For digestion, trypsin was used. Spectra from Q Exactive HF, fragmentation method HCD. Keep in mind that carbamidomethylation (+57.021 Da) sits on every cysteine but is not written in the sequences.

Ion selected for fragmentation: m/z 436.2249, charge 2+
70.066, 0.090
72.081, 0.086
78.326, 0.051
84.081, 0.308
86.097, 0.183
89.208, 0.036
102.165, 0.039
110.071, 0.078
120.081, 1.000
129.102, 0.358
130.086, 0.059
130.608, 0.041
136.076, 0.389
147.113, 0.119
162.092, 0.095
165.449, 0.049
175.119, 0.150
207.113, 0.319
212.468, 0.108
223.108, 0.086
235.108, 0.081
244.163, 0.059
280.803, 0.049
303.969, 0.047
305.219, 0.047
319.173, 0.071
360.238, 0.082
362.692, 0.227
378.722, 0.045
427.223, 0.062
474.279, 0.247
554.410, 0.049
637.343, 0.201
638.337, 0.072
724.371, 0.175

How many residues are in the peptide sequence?
7 residues.

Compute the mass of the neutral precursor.
Using (m/z − 1.00728) × 2, the mass is 870.435 Da.

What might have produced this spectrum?
FSYNGKR
Estimated confidence: confident, 99%

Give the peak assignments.
- 120.08: imm. F
- 136.08: imm. Y
- 207.11: a2+
- 84.08: imm. K-NH3
- 474.28: y4+
- 362.69: y6++
- 637.34: y5+
- 724.37: y6+
- 175.12: y1+
- 360.24: y3+
- 235.11: b2+
- 319.17: y5++
- 427.22: parent-H2O++

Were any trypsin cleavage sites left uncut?
1 missed: after K6.

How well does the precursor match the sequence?
+0.5 ppm, based on a calculated m/z of 436.2247.

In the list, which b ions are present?
b2.

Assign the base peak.
The m/z 120.081 peak is imm. F, meaning the immonium ion of phenylalanine.